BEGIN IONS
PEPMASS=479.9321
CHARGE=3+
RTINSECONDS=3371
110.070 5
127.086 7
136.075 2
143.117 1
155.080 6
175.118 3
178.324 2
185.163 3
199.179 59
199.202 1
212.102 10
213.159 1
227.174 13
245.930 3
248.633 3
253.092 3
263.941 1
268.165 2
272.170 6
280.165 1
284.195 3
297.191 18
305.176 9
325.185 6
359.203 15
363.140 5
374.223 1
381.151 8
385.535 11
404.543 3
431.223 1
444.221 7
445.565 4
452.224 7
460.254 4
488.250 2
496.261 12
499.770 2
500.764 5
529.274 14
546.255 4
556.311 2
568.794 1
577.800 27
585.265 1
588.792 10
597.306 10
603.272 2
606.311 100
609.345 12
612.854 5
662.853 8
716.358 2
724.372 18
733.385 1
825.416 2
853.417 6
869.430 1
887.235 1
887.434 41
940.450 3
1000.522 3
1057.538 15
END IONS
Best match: LIGPGLYDIHSPR
How sure: 99%
Formula: C66H104N18O18
Share of listed intensity explained: 81%
Bond coverage: 12 of 12
Assignments: y1 at 175.12 | y2 at 272.17 | y3 at 359.20 | y4 at 496.26 | y4++ at 248.63 | y5 at 609.35 | y5++ at 305.18 | y6 at 724.37 | y7 at 887.43 | y7++ at 444.22 | y8 at 1000.52 | y8++ at 500.76 | y9 at 1057.54 | y9++ at 529.27 | y10++ at 577.80 | y10+++ at 385.54 | y11++ at 606.31 | y11+++ at 404.54 | y12++ at 662.85 | b2 at 227.17 | b3 at 284.20 | y7-H2O at 869.43 | y10-H2O++ at 568.79 | y11-H2O++ at 597.31 | a2 at 199.18 | int. GP-CO at 127.09 | int. GP at 155.08 | int. GPG at 212.10 | int. IGP at 268.17 | int. IGPG at 325.19 | int. PGLYD at 546.26 | imm. H at 110.07 | imm. Y at 136.08

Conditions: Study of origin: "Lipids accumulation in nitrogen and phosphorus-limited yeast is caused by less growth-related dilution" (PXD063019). The study's record names Yarrowia lipolytica and Rhodotorula toruloides. Sample conditions: strain: IFO0880; material: cells; method: label-free data-dependent acquisition, Orbitrap Fusion Lumos. Proteins were proteolysed with trypsin. These are HCD spectra.